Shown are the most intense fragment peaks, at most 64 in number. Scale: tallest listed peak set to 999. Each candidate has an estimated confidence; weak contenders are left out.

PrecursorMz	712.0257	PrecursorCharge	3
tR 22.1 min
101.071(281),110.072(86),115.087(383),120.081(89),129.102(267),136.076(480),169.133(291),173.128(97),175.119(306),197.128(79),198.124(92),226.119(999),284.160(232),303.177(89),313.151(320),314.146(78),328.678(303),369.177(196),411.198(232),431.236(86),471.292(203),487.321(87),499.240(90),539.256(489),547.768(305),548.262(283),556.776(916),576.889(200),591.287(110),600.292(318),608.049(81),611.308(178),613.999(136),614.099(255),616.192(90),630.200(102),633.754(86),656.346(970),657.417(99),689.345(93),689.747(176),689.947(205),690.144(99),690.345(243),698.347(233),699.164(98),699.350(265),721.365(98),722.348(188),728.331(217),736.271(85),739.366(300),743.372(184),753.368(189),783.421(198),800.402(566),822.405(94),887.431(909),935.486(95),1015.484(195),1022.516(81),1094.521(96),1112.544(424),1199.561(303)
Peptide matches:
- LSPQGQQPVSPQSGSPQQQR [99%]
Calculated monoisotopic mass: 2133.0563 Da | Precursor error: -0.5 ppm | Share of listed intensity explained: 71% | Cleavages seen: 12 of 19 | Precursor neutral mass: 2133.055 Da
Explained peaks: 226.119 -> int. PQ; 656.346 -> y5; 556.776 -> y10 2+; 887.431 -> y8; 800.402 -> y7; 539.256 -> int. PQGQQ; 1112.544 -> y10; 313.151 -> int. SPQ; 600.292 -> y11 2+; 175.119 -> y1; 547.768 -> y10-H2O 2+; 328.678 -> y5 2+; 1199.561 -> y11; 739.366 -> b7; 169.133 -> int. PV-CO; 548.262 -> y10-NH3 2+; 101.071 -> immonium Q; 698.347 -> y13 2+; 411.198 -> int. PQGQ; 284.160 -> int. PVS; 1015.484 -> y9; 753.368 -> y14-H2O 2+; 722.348 -> b7-NH3; 743.372 -> y6; 611.308 -> b6; 591.287 -> y11-H2O 2+; 721.365 -> b7-H2O; 173.128 -> a2; 1094.521 -> y10-H2O; 935.486 -> b9; 689.345 -> y13-H2O 2+; 198.124 -> int. PQ-CO; 499.240 -> y9-H2O 2+; 303.177 -> y2; 431.236 -> y3; 1022.516 -> b10; 197.128 -> int. PV; 314.146 -> int. QGQ

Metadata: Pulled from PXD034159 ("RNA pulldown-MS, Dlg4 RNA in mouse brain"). Sample species: Mus musculus. The enzyme used for digestion was trypsin. MS/MS acquired on Q Exactive HF.